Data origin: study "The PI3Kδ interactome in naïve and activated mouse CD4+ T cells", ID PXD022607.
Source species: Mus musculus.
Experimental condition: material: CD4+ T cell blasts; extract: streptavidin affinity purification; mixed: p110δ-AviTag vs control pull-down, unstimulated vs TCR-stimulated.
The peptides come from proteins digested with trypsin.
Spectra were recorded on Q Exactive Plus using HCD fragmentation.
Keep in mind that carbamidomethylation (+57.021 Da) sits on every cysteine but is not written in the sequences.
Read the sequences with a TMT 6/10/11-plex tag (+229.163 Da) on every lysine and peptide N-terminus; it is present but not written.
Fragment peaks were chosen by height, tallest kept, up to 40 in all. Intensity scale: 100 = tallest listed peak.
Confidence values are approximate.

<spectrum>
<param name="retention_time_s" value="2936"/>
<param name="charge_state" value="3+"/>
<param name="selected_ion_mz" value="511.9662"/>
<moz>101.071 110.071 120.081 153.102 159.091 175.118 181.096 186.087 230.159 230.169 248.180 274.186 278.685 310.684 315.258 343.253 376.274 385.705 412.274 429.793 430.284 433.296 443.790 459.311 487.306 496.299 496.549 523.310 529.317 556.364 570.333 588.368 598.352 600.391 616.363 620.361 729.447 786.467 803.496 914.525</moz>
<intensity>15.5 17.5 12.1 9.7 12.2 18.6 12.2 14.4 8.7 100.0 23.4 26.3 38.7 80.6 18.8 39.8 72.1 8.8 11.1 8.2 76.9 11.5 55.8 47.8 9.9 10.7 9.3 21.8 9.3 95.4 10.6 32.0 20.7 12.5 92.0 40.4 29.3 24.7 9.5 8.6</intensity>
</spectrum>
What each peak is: 376.274 -> y1 +K, 523.310 -> y2 +M(+15.99), 620.361 -> y3 +P, 310.684 -> y3++, 343.253 -> b1 +I, 430.284 -> b2 +S, 616.363 -> b3 +W, 729.447 -> b4 +L, 786.467 -> b5 +G, 914.525 -> b6 +Q, 459.311 -> y2-CH4SO, 556.364 -> y3-CH4SO, 278.685 -> y3-CH4SO++, 412.274 -> b2-H2O, 598.352 -> b3-H2O, 315.258 -> a1, 588.368 -> a3, 186.087 -> int(GQ), 101.071 -> Imm-Q, 159.091 -> Imm-W, 230.169 -> intact tag
Potential peptides:
#1 ISWLGQPM(+15.99)K (confidence 99%)
Modifications: oxidation on M8
Calculated monoisotopic mass: 1532.8791 Da
Precursor error: -1.5 ppm
Matched intensity: 76%
Cleavages seen: 8 of 8
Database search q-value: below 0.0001
Source protein: DNA (cytosine-5)-methyltransferase 1 (Dnmt1, P13864)
Organism: Mus musculus
Measured neutral mass: 1532.877 Da